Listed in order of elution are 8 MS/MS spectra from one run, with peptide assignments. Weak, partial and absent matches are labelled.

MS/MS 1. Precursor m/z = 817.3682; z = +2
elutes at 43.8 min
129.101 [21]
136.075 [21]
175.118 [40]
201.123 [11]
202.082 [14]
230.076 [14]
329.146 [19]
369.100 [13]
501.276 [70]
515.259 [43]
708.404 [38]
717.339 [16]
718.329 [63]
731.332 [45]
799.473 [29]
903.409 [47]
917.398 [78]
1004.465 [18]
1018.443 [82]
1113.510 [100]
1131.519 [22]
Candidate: VDNSSLTGESEPQS(+27.99)R (35%)
Explained peaks: y1 = 175.118, y4 = 515.259, y6 = 731.332, y8 = 917.398, y9 = 1018.443, y10 = 1131.519, b3 = 329.146, b7 = 717.339, b9 = 903.409, y10-H2O = 1113.510, SL internal = 201.123, NS internal = 202.082, DN internal = 230.076

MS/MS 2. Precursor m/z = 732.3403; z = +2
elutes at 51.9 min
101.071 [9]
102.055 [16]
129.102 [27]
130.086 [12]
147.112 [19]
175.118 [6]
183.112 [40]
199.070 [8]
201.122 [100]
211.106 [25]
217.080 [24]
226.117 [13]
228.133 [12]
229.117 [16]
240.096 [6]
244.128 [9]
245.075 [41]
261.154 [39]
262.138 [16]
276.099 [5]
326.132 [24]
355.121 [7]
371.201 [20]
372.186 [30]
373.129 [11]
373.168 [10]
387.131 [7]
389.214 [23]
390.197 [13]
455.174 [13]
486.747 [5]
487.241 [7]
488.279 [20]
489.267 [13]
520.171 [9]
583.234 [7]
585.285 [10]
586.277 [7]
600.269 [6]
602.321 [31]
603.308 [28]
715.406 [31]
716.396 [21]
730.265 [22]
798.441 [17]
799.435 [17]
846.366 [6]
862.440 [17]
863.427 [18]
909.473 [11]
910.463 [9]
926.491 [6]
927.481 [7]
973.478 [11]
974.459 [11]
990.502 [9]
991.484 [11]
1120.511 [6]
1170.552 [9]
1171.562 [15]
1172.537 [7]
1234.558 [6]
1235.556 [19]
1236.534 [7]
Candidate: EVDEQM(+15.99)LNVQN(+0.98)K (50%); else EVDEQM(+15.99)LNVQ(+0.98)NK (25%); else EVDEQM(+15.99)LN(+0.98)VQNK (20%)
The doubt is over which residue is modified.
Explained peaks (first sequence): y1 = 147.112, y2 = 262.138, y3 = 390.197, y4 = 489.267, y5 = 603.308, y6 = 716.396, y7 = 863.427, y8 = 991.484, y9 = 1120.511, y10 = 1235.556, b2 = 229.117, y1-H2O = 129.102, y1-NH3 = 130.086, y2-H2O = 244.128, y3-H2O = 372.186, y3-NH3 = 373.168, y5-NH3 = 586.277, y8-CH4SO = 927.481, y8-NH3 = 974.459, y10-CH4SO = 1171.562, b2-H2O = 211.106, b3-H2O = 326.132, b4-H2O = 455.174, b5-H2O = 583.234, b6-H2O = 730.265, a1 = 102.055, a2 = 201.122, DE-CO internal = 217.080, LN internal = 228.133, DE internal = 245.075, QM(+15.99) internal = 276.099, DEQM(+15.99) internal = 520.171, imm Q = 101.071

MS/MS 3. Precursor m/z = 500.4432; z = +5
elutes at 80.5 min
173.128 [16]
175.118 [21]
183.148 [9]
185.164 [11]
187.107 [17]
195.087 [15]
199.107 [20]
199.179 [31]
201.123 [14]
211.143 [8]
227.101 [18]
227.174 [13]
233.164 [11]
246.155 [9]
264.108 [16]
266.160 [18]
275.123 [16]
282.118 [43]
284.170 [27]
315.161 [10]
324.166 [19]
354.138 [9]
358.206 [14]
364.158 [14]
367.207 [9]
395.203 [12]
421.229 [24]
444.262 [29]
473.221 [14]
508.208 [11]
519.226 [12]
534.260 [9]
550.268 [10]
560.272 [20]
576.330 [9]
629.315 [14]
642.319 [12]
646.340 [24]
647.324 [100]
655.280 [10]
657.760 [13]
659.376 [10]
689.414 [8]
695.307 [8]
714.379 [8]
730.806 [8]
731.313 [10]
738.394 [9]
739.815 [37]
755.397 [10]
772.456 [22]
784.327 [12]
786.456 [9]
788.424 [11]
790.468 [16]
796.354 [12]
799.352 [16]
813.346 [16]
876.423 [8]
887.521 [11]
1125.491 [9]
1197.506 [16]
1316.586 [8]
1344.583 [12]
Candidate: LSGHPEFEAGNVHTDFIPQ(+0.98)HHK (90%)
PTMs: deamidation on Q19
Chemical formula: C112H160N32O34
Share of listed intensity explained: 34%
Source protein: Methylcrotonoyl-CoA carboxylase subunit alpha, mitochondrial (Mccc1, Q99MR8)
Explained peaks: y2 = 284.170, y3 = 421.229, y4 = 550.268, y5 = 647.324, y5++ = 324.166, b2 = 201.123, b4 = 395.203, b15++ = 796.354, y2-H2O = 266.160, a2 = 173.128, a4 = 367.207, SGH-H2O internal = 264.108, SGH internal = 282.118, HTD internal = 354.138, HPE internal = 364.158

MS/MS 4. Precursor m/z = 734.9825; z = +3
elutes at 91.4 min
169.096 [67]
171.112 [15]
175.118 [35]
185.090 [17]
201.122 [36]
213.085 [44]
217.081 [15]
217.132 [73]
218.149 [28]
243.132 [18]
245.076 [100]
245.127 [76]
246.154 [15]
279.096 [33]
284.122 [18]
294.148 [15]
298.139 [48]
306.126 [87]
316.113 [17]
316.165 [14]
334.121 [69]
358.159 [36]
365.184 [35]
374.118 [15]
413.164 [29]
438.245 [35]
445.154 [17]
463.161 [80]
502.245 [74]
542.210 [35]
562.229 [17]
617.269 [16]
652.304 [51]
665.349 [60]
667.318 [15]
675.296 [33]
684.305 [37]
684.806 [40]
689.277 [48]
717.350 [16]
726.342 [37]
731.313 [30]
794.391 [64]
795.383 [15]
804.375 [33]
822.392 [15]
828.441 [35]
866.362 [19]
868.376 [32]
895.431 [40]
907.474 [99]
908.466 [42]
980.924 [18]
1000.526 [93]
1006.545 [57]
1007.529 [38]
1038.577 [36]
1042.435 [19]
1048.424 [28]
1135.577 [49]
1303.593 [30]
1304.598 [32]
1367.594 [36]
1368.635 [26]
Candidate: FPAEDEFPDLSSHNN(+0.98)HM(+15.99)AK (95%)
PTMs: deamidation on N15 and oxidation on M17
Chemical formula: C95H135N25O34S
Share of listed intensity explained: 41%
Source protein: Creatine kinase B-type (Ckb, Q04447)
Explained peaks: y2 = 218.149, y3 = 365.184, y4 = 502.245, y5 = 617.269, y6 = 731.313, y7 = 868.376, y9 = 1042.435, y12 = 1367.594, y12++ = 684.305, b2 = 245.127, b3 = 316.165, b6 = 689.277, b9 = 1048.424, y2-NH3 = 201.122, y4-CH4SO = 438.245, y6-CH4SO = 667.318, y7-CH4SO = 804.375, y12-CH4SO = 1303.593, y12-CH4SO++ = 652.304, y12-H2O++ = 675.296, a2 = 217.132, PAE internal = 298.139, AED internal = 316.113, EDE internal = 374.118, PAED internal = 413.164, AEDE internal = 445.154, PAEDE internal = 542.210, y12++ isotope = 684.806, y12-CH4SO isotope = 1304.598

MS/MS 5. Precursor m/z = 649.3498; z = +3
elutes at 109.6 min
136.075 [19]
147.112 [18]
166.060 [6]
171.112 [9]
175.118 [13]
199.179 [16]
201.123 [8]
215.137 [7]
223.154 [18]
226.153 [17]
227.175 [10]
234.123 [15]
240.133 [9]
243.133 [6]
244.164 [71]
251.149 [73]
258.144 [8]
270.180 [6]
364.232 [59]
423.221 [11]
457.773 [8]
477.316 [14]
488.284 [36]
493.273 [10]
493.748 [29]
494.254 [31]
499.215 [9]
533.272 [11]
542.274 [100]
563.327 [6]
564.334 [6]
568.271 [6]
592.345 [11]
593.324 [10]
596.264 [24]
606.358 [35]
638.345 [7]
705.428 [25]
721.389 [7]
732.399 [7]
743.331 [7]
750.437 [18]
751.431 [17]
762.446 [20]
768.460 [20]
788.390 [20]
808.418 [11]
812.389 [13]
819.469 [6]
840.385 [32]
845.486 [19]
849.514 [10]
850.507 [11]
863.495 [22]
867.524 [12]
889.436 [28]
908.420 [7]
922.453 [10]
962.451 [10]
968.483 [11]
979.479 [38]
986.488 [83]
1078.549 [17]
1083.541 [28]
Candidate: LHIIEVGTPPTGN(+0.98)QPFPK (50%); else LHIIEVGTPPTGNQ(+0.98)PFPK (45%)
The doubt is over which residue is modified.
Explained peaks (first sequence): y1 = 147.112, y2 = 244.164, y4 = 488.284, y7 = 788.390, y8 = 889.436, y9 = 986.488, y9++ = 493.748, y10 = 1083.541, y10++ = 542.274, b2 = 251.149, b3 = 364.232, b4 = 477.316, b5 = 606.358, b6 = 705.428, b7 = 762.446, b8 = 863.495, y2-H2O = 226.153, y9-H2O = 968.483, y10-H2O++ = 533.272, b8-H2O = 845.486, a2 = 223.154, II-CO internal = 199.179, IE-CO internal = 215.137, II internal = 227.175, VGT-H2O internal = 240.133, IE internal = 243.133, VGT internal = 258.144, HIIE internal = 493.273, PTGN(+0.98)Q internal = 499.215, PPTGN(+0.98)Q internal = 596.264, y9++ isotope = 494.254

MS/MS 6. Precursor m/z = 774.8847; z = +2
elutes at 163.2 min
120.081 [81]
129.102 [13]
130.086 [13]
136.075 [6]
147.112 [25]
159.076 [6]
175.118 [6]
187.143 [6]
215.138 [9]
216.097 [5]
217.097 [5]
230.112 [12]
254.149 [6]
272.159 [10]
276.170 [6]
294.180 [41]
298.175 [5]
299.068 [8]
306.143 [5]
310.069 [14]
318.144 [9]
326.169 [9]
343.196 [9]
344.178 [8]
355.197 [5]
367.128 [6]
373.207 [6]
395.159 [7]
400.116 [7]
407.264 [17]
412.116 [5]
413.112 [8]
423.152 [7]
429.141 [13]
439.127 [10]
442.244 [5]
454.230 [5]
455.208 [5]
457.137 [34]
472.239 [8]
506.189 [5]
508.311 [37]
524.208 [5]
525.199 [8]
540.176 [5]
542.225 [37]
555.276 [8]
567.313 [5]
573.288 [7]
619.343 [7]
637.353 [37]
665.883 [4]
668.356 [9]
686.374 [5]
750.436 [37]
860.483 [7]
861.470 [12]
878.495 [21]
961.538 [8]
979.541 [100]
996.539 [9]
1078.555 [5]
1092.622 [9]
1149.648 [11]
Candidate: FC(+47.98)TGLTQIETLFK (90%)
PTMs: trioxidation on C2
Chemical formula: C69H109N15O23S
Share of listed intensity explained: 77%
Source protein: Creatine kinase B-type (Ckb, Q04447)
Explained peaks: y1 = 147.112, y2 = 294.180, y3 = 407.264, y4 = 508.311, y5 = 637.353, y6 = 750.436, y7 = 878.495, y8 = 979.541, y9 = 1092.622, y10 = 1149.648, b2 = 299.068, b3 = 400.116, b4 = 457.137, y1-H2O = 129.102, y1-NH3 = 130.086, y2-H2O = 276.170, y5-H2O = 619.343, y7-H2O = 860.483, y7-NH3 = 861.470, y8-H2O = 961.538, b4-H2O = 439.127, a4 = 429.141, TG internal = 159.076, LT-CO internal = 187.143, LT internal = 215.138, TQ internal = 230.112, TGL-H2O internal = 254.149, TGL internal = 272.159, C(+47.98)TG internal = 310.069, IET-H2O internal = 326.169, LTQ internal = 343.196, IET internal = 344.178, TGLT internal = 373.207, C(+47.98)TGL internal = 423.152, TQIE internal = 472.239, imm F = 120.081

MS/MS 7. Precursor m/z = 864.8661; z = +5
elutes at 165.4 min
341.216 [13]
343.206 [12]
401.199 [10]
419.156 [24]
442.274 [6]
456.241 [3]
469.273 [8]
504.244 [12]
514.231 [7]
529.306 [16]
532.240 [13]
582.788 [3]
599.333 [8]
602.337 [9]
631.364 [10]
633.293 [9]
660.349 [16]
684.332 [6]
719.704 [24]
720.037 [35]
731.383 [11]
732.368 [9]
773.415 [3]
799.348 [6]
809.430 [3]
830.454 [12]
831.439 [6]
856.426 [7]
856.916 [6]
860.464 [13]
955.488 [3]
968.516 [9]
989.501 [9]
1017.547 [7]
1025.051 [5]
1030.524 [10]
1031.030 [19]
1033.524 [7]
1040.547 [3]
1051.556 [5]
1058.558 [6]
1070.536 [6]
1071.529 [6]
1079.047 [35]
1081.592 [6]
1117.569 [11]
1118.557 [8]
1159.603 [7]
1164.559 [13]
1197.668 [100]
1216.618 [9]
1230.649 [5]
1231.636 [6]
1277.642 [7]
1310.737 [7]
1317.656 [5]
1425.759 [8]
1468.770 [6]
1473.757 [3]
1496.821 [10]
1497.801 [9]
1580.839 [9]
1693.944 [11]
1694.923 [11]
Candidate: LVQQPQNASTFINRPALGILPPENFVDKLQESLMSVAPR at M+2 (90%)
PTMs: none
Chemical formula: C193H313N53O57S
Share of listed intensity explained: 38%
Source protein: 4-aminobutyrate aminotransferase, mitochondrial (Abat, P61922)
Explained peaks: y3 = 343.206, y4 = 442.274, y5 = 529.306, y6 = 660.349, y7 = 773.415, y8 = 860.464, y9 = 989.501, y10 = 1117.569, y11 = 1230.649, y13 = 1473.757, y18++ = 1030.524, y19++ = 1079.047, y19+++ = 719.704, b3 = 341.216, b4 = 469.273, b18++ = 968.516, b19++ = 1025.051, b20++ = 1081.592, y19-NH3++ = 1070.536, PPENFV internal = 684.332, y19+++ isotope = 720.037, y18++ isotope = 1031.030

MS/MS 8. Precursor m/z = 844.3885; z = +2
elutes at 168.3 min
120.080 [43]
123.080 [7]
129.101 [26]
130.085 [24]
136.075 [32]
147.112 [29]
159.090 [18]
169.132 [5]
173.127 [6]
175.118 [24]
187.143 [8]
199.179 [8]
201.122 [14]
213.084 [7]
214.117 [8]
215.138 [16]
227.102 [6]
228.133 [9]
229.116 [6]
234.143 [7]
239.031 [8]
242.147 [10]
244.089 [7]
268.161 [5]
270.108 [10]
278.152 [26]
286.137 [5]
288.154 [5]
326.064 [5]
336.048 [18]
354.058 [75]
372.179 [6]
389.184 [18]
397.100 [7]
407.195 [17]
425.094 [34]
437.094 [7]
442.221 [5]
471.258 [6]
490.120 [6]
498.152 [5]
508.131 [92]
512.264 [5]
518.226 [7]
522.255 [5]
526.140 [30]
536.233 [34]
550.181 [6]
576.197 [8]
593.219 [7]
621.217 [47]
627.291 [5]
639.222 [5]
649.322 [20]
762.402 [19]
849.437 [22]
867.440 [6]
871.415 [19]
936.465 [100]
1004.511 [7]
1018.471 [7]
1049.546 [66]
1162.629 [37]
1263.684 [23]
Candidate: C(+47.98)SDATLLSSLLEEMK (85%)
PTMs: trioxidation on C1
Chemical formula: C68H118N16O29S2
Share of listed intensity explained: 72%
Source protein: AP-3 complex subunit delta-1 (Ap3d1, O54774)
Explained peaks: y1 = 147.112, y2 = 278.152, y3 = 407.195, y4 = 536.233, y5 = 649.322, y6 = 762.402, y7 = 849.437, y8 = 936.465, y9 = 1049.546, y10 = 1162.629, y11 = 1263.684, b2 = 239.031, b3 = 354.058, b4 = 425.094, b5 = 526.140, b6 = 639.222, y1-H2O = 129.101, y1-NH3 = 130.085, y3-H2O = 389.184, y4-H2O = 518.226, b3-H2O = 336.048, b5-H2O = 508.131, b6-H2O = 621.217, a3 = 326.064, a4 = 397.100, LS-CO internal = 173.127, TL-CO internal = 187.143, LS internal = 201.122, TL internal = 215.138, LSS internal = 288.154

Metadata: Sample origin: Mus musculus. Recorded for this sample: treatment: proximity labeling with Lamp1 bait. The proteins were cleaved with trypsin. Instrument: Q Exactive; fragmentation: HCD.